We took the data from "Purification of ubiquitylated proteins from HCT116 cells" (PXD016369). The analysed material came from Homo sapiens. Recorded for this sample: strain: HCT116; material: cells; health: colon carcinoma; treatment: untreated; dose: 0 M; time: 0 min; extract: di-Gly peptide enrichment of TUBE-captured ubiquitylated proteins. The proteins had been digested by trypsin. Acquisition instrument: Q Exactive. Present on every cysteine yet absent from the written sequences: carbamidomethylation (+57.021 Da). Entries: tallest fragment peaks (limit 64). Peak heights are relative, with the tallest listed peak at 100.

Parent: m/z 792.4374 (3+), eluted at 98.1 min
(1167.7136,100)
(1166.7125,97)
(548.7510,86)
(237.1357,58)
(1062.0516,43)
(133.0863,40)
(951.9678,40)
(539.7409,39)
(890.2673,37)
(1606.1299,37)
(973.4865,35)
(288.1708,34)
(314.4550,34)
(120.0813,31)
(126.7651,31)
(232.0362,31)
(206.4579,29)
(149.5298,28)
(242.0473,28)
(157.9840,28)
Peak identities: {"y10": 1166.7125, "b2 +HV": 237.1357, "b10++": 548.7510, "b10-H2O++": 539.7409, "Imm-F": 120.0813, "y10 M+1": 1167.7136}
Ranked matches: {"HVFWGSGSHTLPALLENLKLR": "low"}